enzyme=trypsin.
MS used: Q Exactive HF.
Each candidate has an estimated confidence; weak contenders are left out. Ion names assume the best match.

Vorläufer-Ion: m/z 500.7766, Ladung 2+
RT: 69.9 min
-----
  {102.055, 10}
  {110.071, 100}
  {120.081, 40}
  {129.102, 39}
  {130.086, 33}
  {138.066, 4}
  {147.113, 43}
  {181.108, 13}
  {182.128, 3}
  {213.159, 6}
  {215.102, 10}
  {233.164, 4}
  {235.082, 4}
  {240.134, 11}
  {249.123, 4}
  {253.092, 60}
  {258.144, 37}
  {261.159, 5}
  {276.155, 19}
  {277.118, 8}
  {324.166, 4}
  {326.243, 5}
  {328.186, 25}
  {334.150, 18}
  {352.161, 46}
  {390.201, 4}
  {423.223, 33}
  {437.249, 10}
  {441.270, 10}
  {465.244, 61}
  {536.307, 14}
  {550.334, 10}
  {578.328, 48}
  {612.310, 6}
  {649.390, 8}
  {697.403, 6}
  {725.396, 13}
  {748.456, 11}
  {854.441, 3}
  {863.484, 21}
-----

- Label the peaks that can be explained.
  - 102.055: E immonium
- 110.071: H immonium
- 120.081: F immonium
- 129.102: y1-H2O
- 130.086: y1-NH3
- 147.113: y1
- 213.159: internal VI
- 215.102: internal DV
- 233.164: internal IF-CO
- 235.082: b2-H2O
- 249.123: internal FE-CO
- 253.092: b2
- 258.144: y2-H2O
- 261.159: internal IF
- 276.155: y2
- 277.118: internal FE
- 324.166: a3
- 326.243: internal VII
- 328.186: internal DVI
- 334.150: b3-H2O
- 352.161: b3
- 390.201: internal IFE
- 423.223: y3
- 437.249: a4
- 441.270: internal DVII
- 465.244: b4
- 536.307: y4
- 550.334: a5
- 578.328: b5
- 649.390: y5
- 697.403: a6
- 725.396: b6
- 748.456: y6
- 854.441: b7
- 863.484: y7

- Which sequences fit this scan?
  1. HDVIIFEK - very high

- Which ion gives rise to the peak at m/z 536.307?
  m/z 536.307 is labelled y4, which refers to the last 4 residues (IFEK), charge 1+.

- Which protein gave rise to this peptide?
  Inositol monophosphatase family (NAMH_0052, B9L786, Nautilia profundicola), residues 137 to 144.

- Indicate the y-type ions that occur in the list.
  y1, y2, y3, y4, y5, y6 and y7.